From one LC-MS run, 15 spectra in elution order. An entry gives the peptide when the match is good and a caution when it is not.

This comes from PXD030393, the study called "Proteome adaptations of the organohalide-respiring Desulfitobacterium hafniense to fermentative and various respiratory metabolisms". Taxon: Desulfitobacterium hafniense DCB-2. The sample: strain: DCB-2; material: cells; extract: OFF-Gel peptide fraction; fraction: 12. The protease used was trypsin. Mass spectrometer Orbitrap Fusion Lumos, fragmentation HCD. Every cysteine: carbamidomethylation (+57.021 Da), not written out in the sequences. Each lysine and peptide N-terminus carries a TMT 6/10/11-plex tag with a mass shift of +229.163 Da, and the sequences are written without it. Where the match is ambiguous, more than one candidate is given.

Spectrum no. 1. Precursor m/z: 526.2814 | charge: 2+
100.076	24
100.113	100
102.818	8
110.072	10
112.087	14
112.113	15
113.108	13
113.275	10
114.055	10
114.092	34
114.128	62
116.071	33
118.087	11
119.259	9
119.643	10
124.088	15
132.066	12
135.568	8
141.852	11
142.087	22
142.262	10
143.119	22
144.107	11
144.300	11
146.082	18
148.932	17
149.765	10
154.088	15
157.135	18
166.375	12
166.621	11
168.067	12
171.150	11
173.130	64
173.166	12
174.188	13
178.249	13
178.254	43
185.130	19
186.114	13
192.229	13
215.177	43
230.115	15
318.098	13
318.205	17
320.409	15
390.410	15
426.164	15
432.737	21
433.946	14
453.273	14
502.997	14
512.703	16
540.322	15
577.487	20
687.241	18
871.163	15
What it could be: not identified
Observed mass: 1050.548 Da

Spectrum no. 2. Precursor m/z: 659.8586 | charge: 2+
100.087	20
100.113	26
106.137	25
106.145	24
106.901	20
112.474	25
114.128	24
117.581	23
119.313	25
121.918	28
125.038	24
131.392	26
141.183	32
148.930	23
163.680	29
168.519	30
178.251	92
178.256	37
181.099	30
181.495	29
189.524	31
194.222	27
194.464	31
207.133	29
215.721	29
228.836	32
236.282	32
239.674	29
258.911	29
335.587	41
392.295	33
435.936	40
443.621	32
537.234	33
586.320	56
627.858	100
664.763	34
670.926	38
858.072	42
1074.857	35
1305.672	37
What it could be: no peptide assigned
Observed mass: 1317.703 Da

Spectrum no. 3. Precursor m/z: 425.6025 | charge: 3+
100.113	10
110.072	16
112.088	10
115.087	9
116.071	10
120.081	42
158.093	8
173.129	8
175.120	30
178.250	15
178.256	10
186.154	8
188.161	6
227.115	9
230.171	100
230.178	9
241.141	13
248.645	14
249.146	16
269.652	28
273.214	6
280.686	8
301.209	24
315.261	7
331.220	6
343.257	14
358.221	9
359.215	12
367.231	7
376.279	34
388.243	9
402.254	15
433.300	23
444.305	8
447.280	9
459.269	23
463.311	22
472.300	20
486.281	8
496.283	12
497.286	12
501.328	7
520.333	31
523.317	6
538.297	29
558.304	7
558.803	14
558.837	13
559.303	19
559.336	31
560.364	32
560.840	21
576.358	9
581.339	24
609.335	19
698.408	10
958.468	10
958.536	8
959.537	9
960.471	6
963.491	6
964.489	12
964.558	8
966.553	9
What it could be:
1. IESRPSK: strong
Formula: C50[13C]8H101N13[15N]2O16
Protein match: Prephenate dehydratase (pheA, B8G013)
Protein's organism: Desulfitobacterium hafniense
Observed mass: 1273.786 Da
Ions assigned:
tag ion	230.171
y1	376.279
y3	560.364
b3	559.336
y2	463.311
b2	472.300
y5++	402.254
b1	343.257
b4-NH3	698.408
immonium R-NH3	112.088
b4++	358.221
y3++	280.686
a2	444.305
a1	315.261

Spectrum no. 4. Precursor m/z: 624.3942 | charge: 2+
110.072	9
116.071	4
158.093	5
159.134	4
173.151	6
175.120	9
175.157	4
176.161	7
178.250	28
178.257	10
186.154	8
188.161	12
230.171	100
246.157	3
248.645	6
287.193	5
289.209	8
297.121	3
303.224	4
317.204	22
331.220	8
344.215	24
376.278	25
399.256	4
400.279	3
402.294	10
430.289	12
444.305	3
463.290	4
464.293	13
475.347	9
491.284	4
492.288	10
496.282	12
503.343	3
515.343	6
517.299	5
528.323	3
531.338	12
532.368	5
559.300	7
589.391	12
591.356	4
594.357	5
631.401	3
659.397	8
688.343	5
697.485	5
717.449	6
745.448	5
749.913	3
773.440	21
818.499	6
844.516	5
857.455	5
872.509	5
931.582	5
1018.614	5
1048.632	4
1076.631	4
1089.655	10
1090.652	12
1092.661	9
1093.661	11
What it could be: no confident match
Observed mass: 1246.774 Da

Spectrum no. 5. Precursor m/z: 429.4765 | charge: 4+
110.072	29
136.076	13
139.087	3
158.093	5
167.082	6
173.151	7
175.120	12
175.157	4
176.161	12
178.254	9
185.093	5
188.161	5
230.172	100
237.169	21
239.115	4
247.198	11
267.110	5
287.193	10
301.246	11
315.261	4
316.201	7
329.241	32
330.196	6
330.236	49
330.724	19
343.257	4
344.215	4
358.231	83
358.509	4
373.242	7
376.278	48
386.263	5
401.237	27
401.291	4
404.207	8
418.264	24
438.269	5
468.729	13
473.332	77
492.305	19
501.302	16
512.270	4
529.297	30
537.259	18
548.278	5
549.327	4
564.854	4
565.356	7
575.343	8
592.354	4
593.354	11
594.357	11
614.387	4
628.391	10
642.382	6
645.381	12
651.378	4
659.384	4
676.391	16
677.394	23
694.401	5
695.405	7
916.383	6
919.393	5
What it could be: unidentified
Observed mass: 1713.877 Da

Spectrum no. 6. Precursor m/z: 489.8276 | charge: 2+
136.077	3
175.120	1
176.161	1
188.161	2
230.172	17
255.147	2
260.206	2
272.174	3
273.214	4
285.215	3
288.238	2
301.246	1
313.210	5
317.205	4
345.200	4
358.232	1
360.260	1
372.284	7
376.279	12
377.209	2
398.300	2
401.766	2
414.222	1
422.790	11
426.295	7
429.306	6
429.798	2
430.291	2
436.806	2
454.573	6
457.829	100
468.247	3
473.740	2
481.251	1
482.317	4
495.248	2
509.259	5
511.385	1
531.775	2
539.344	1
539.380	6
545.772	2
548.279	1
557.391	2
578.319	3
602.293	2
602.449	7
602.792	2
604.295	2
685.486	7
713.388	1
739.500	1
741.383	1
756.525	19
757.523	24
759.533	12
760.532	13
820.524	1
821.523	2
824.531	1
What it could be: not identified
Observed mass: 977.641 Da

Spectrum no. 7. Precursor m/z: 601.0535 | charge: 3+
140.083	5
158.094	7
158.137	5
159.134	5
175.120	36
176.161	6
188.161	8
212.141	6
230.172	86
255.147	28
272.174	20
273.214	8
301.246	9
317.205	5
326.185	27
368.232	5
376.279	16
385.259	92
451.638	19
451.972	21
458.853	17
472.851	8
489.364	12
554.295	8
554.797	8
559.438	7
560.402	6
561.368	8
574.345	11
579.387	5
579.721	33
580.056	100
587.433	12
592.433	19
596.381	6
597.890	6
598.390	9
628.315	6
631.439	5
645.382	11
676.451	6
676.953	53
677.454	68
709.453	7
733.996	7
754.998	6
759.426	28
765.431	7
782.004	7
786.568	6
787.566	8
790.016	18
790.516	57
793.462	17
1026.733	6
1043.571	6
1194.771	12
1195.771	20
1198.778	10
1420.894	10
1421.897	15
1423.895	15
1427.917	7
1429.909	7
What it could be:
1. KKPM(ox)IDLPR: moderate
Observed mass: 1800.139 Da
Ions assigned:
y3	385.259
tag ion	230.172
y1	175.120
parent-CH4SO+++	579.721
y2-NH3	255.147
y2	272.174
y7-CH4SO	793.462
b1	587.433
b2++	472.851
y1-NH3	158.094
a1	559.438
y3-NH3	368.232

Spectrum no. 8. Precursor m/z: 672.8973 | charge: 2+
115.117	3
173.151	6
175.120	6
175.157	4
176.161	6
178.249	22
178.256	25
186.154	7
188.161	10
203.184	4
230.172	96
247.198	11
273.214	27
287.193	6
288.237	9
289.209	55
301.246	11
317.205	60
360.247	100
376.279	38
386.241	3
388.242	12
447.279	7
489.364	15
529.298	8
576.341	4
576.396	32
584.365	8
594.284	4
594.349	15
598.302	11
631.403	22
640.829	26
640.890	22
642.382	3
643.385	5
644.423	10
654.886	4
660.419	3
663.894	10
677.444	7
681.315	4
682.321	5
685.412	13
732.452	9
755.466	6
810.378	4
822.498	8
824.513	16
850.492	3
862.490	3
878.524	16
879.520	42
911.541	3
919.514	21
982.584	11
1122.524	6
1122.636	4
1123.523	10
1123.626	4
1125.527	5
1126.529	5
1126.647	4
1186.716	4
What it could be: no confident match
Observed mass: 1343.780 Da

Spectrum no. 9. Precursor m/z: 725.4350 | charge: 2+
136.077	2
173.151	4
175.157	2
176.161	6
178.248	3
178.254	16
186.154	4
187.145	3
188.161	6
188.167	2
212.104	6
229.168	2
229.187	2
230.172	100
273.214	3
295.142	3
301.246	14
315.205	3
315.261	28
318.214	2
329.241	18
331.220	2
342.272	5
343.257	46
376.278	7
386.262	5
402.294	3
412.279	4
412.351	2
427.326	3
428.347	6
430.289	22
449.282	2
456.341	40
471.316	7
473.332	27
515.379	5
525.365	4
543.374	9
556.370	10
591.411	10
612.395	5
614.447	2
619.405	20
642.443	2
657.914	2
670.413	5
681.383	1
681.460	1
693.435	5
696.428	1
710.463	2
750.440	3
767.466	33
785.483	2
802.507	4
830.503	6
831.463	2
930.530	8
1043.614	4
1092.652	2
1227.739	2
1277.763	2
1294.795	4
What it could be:
1. ILYPNM(ox)PK: moderate
Observed mass: 1448.855 Da
Ions assigned:
tag ion	230.172
b1	343.257
b2	456.341
y5-CH4SO	767.466
a1	315.261
y2	473.332
b3	619.405
y3-CH4SO	556.370
a3	591.411
y6-CH4SO	930.530
y1	376.278
b5	830.503
a2	428.347
y4-CH4SO	670.413
parent-CH4SO++	693.435
a5	802.507
y7-CH4SO	1043.614
immonium Y	136.077
y5	831.463

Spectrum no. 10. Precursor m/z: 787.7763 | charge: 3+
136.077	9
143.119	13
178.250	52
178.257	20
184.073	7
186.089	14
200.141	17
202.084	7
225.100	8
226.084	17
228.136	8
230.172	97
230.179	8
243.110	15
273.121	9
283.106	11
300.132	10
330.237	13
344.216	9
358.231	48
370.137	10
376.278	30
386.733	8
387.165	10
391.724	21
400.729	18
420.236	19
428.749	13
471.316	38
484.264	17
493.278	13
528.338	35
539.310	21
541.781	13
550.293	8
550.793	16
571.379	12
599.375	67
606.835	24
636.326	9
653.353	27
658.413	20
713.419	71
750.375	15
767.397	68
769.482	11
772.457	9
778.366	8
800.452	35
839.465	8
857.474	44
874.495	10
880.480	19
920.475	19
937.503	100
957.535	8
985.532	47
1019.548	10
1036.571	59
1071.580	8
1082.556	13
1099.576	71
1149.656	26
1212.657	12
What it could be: no reliable match
Observed mass: 2360.307 Da

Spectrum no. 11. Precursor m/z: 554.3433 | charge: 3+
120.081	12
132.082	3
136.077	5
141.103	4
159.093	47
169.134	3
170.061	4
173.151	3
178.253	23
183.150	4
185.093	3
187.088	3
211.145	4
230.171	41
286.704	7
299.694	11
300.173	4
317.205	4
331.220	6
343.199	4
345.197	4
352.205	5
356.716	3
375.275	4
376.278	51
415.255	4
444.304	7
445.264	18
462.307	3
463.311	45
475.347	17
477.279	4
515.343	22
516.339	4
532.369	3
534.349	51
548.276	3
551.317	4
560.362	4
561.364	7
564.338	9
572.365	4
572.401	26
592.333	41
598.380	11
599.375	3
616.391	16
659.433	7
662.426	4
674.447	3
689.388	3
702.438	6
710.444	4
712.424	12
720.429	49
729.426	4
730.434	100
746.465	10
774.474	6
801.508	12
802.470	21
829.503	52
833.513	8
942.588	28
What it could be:
1. SQFPLLSSPVK: very strong
Formula: C72[13C]8H131N15[15N]2O20
Protein match: NADH:flavin oxidoreductase/NADH oxidase (Dhaf_1023, B8FZK9)
Protein's organism: Desulfitobacterium hafniense
Observed mass: 1660.008 Da
Ions assigned:
y1	376.278
b3	592.333
tag ion	230.171
y3	572.401
b5	802.470
b2	445.264
y2	475.347
immonium F	120.081
y5	746.465
a3	564.338
y3++	286.704
y4	659.433
a5	774.474
b1	317.205
b4	689.388

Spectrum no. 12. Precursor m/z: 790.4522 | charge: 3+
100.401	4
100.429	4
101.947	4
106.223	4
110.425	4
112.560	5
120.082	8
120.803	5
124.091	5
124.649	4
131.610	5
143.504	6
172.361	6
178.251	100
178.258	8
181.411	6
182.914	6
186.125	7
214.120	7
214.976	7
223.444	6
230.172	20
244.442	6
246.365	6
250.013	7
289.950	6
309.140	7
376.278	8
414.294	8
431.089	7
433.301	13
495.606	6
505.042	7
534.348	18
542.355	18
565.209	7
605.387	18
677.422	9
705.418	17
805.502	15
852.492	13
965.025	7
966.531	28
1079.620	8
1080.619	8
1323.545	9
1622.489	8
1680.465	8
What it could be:
1. IAQYFNLSGQNVSIATGK: very strong
Formula: C101[13C]8H175N25[15N]2O31
Protein match: Cell wall/surface repeat protein (Dhaf_0489, B8FU07)
Protein's organism: Desulfitobacterium hafniense
Observed mass: 2368.335 Da
Ions assigned:
b6	966.531
tag ion	230.172
b3	542.355
y3	534.348
y4	605.387
b4	705.418
y6	805.502
y2	433.301
b5	852.492
a4	677.422
b2	414.294
b7 13C	1080.619
y1	376.278
b7	1079.620
immonium F	120.082

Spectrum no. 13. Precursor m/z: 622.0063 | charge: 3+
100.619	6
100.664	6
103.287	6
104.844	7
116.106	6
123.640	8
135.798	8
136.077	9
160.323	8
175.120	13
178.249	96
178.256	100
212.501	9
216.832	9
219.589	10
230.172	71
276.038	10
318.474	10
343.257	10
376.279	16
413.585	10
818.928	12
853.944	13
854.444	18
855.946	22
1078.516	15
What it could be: unassigned
Observed mass: 1862.997 Da

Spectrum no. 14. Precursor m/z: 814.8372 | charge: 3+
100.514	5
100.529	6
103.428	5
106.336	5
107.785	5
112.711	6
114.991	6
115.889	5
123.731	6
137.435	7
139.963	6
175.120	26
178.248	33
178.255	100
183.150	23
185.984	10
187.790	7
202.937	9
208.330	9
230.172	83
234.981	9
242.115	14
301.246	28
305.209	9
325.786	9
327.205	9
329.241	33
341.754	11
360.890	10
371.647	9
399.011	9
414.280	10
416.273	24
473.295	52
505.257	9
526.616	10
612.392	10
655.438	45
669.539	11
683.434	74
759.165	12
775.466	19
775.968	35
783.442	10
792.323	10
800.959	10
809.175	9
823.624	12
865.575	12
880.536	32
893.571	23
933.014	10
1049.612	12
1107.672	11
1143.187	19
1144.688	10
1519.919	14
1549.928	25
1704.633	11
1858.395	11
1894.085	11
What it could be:
1. VSGPIPLPTEKSIYTILR: moderate
Observed mass: 2441.490 Da
Ions assigned:
tag ion	230.172
b5	683.434
b3	473.295
a5	655.438
b1	329.241
y13++	880.536
a1	301.246
y1	175.120
y11	1549.928
b2	416.273
b7	893.571
y11++	775.466
internal-SGP	242.115
a7	865.575

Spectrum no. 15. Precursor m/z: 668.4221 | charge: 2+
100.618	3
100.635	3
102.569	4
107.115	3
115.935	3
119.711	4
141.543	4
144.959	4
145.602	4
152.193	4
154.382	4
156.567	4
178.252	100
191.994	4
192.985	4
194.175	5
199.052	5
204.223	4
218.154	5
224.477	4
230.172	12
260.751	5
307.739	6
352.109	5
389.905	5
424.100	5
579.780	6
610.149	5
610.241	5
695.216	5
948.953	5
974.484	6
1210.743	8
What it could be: no confident match
Observed mass: 1334.830 Da